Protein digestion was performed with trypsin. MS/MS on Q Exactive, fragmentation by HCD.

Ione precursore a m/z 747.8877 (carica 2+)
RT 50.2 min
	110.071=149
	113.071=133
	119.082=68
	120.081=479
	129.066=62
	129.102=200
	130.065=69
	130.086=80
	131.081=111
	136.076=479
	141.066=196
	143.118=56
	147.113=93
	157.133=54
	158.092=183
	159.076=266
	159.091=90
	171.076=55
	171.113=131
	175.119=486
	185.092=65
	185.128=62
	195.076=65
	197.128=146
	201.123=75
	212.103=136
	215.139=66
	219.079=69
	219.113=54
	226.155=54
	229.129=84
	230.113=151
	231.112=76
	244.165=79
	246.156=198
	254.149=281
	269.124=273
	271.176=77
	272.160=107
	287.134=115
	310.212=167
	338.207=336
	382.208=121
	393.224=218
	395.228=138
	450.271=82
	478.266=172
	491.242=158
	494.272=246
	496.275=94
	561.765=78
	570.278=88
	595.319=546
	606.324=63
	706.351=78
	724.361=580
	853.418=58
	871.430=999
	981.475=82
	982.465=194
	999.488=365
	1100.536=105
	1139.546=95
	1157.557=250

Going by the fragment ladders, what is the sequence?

With a charge of 2+, the precursor at m/z 747.8877 amounts to 1493.761 Da as a neutral molecule.

y series, read from the C-terminus, beginning at water plus a proton (19.018):
y1 175.119: +156.101 = R
y2 246.156: +71.037 = A
y3 393.224: +147.068 = F
y4 494.272: +101.048 = T
y5 595.319: +101.047 = T
y6 724.361: +129.042 = E
y7 871.430: +147.069 = F
y8 999.488: +128.058 = Q
y9 1100.536: +101.048 = T
y10 1157.557: +57.021 = G
Subtracting the last y ion from MH+: 337.21 = an unassigned stretch

b series, read from the N-terminus, starting from a proton (1.007):
b(n) 338.207: +337.200 = an unassigned stretch
b(n) 395.228: +57.021 = G
b(n) 496.275: +101.047 = T

Partial sequence: [337.200 Da]GTQFETTFAR.

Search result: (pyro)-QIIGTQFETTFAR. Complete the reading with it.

337.200 Da is (pyro)-QII, whose residues add up to 337.200.
The peptide's calculated mass is 1493.751 Da.

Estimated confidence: 0.99
Matched peaks:
y1: 175.119
y2: 246.156
y3: 393.224
y4: 494.272
y5: 595.319
y6: 724.361
y7: 871.430
y8: 999.488
y9: 1100.536
y10: 1157.557
b3: 338.207
b4: 395.228
b5: 496.275
y1-NH3: 158.092
y2-NH3: 229.129
y6-H2O: 706.351
y7-H2O: 853.418
y8-H2O: 981.475
y8-NH3: 982.465
y8-H2O++: 491.242
y10-H2O: 1139.546
y10-H2O++: 570.278
b5-H2O: 478.266
b6-H2O: 606.324
a2: 197.128
a3: 310.212
int. GT-CO: 131.081
int. GT-H2O: 141.066
int. IG-CO: 143.118
int. GT: 159.076
int. IG: 171.113
int. TQ-H2O: 212.103
int. FA: 219.113
int. TQ: 230.113
int. IGT-H2O: 254.149
int. GTQ-H2O: 269.124
int. IGT: 272.160
int. GTQ: 287.134
imm. F: 120.081